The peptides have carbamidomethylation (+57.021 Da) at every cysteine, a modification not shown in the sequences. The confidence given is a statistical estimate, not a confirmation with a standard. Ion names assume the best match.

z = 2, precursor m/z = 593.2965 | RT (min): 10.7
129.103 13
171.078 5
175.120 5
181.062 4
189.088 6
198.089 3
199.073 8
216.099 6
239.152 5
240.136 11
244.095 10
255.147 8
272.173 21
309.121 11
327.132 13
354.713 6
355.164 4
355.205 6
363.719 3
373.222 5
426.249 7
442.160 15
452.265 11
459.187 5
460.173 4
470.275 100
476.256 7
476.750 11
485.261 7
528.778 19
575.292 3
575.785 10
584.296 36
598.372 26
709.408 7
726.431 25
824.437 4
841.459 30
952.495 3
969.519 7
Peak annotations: y1 = 175.120 | y2 = 272.173 | y3 = 373.222 | y4 = 470.275 | y5 = 598.372 | y6 = 726.431 | y6 2+ = 363.719 | y7 = 841.459 | y8 = 969.519 | y8 2+ = 485.261 | y9 2+ = 528.778 | b4 = 460.173 | y2-NH3 = 255.147 | y4-H2O = 452.265 | y6-NH3 = 709.408 | y6-H2O 2+ = 354.713 | y7-NH3 = 824.437 | y8-NH3 = 952.495 | y8-H2O 2+ = 476.256 | y8-NH3 2+ = 476.750 | b2-H2O = 199.073 | b3-H2O = 327.132 | b4-H2O = 442.160 | a2 = 189.088 | p-H2O 2+ = 584.296 | int SQ-H2O = 198.089 | int SQ = 216.099 | int QD = 244.095 | int SQDQ = 459.187
Hits:
#1 ESQDQKPTPR, 99%
Modifications: none | Elemental formula: C48H80N16O19 | Calculated monoisotopic mass: 1184.5786 Da | Error: -0.1 ppm | From protein: Longitudinals lacking protein, isoforms F/I/K/T-like isoform X4 (LOC113498135, A0A7E5VZX1) | Residues: 249-258 | Protein's organism: Trichoplusia ni | Precursor neutral mass: 1184.578 Da | Order taken from the database: none

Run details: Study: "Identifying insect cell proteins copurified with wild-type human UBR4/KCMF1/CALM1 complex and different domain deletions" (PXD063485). The sample was prepared from Trichoplusia ni. Sample conditions: strain: High Five cells; material: purified recombinant human UBR4/KCMF1/CALM1 complex with copurified insect proteins; extract: HisTrap affinity and size-exclusion purification. Protein digestion was performed with trypsin. Spectra from Orbitrap Exploris 480, fragmentation method HCD.